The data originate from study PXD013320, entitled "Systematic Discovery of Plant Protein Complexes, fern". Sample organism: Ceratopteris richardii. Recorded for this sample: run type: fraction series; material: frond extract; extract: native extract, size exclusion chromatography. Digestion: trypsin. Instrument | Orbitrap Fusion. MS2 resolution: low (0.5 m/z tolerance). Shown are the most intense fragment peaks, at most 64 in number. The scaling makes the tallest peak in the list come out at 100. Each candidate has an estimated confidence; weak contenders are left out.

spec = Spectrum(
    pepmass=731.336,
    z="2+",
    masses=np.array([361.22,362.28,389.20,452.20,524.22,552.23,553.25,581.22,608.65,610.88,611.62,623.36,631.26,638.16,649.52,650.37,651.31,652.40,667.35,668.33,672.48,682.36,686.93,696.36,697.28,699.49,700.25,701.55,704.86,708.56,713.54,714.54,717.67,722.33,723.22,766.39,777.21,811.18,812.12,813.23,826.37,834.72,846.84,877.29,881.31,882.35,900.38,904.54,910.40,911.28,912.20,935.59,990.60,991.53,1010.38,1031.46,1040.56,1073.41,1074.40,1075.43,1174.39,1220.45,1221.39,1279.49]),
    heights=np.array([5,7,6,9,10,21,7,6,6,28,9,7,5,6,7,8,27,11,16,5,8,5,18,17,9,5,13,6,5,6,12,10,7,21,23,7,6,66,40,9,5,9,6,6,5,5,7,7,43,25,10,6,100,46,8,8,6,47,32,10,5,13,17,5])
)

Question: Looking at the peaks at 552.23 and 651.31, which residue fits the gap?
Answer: The gap amounts to 99.08; the matching residue is valine (V) at residue mass 99.07.

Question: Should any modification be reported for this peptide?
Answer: Modifications to report: none.

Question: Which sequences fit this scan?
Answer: AGIFYVDDEYNR
Posterior probability: 99%

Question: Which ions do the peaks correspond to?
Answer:
- 452.20: y3
- 581.22: y4
- 696.36: y5
- 811.18: y6
- 910.40: y7
- 1073.41: y8
- 1220.45: y9
- 610.88: y9 2+
- 667.35: y10 2+
- 389.20: b4
- 552.23: b5
- 651.31: b6
- 766.39: b7
- 881.31: b8
- 1010.38: b9
- 686.93: y11-H2O 2+
- 361.22: a4
- 524.22: a5
- 623.36: a6
- 722.33: prec-H2O 2+
- 553.25: b5 M+1
- 652.40: b6 M+1
- 697.28: y5 M+1
- 812.12: y6 M+1
- 911.28: y7 M+1
- 1074.40: y8 M+1

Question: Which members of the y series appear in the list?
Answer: y3, y4, y5, y6, y7, y8, y9 and y10.

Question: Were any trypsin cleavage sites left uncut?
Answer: Missed cleavages: none.

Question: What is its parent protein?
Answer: Beta-glucosidase (KP509_04G111500, A0A8T2UZ83), residues 570 to 581.

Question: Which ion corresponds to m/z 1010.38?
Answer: For m/z 1010.38, the assignment is b9: the first 9 residues (AGIFYVDDE), charge 1+.